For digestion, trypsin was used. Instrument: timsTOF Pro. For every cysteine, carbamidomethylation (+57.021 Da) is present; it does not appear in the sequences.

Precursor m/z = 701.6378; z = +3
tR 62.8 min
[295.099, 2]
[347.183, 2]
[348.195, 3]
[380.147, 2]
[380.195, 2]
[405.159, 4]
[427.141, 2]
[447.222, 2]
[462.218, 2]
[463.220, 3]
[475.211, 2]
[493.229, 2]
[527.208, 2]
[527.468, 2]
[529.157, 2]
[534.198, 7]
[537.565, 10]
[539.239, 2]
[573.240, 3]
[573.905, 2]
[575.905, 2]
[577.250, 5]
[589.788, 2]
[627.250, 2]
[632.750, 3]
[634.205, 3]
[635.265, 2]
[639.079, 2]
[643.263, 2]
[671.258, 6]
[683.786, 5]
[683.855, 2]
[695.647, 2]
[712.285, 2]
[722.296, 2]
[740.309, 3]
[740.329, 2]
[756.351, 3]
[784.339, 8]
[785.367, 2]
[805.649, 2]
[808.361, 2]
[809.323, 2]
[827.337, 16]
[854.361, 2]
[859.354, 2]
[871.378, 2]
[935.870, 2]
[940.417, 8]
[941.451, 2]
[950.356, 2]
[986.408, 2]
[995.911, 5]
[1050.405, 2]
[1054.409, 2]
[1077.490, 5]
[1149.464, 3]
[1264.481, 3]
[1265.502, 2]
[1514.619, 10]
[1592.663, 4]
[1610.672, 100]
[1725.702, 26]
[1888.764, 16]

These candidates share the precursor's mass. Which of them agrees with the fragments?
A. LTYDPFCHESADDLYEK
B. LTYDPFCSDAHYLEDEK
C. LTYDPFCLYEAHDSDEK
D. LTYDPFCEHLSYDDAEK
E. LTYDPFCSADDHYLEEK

D.

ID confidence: near certain, 99%
Identified fragments:
  1610.672 y13
  1725.702 y14
  1888.764 y15
  827.337 y7
  784.339 PFCEHL internal
  940.417 y8
  534.198 PFCE internal
  671.258 PFCEH internal
  683.786 y11++
  577.250 y5
  1077.490 y9
  405.159 PFC internal
  1592.663 y13-H2O
  740.309 y6
  573.240 b9-H2O++
  462.218 y4
  986.408 y16-H2O++
  380.147 TYD internal
  539.239 y9++
  380.195 EHL internal
  493.229 b4
  427.141 CEH internal
  935.870 y15-H2O++
  475.211 b4-H2O
  722.296 y6-H2O
  575.905 y14+++
  809.323 y7-H2O
  854.361 y14-H2O++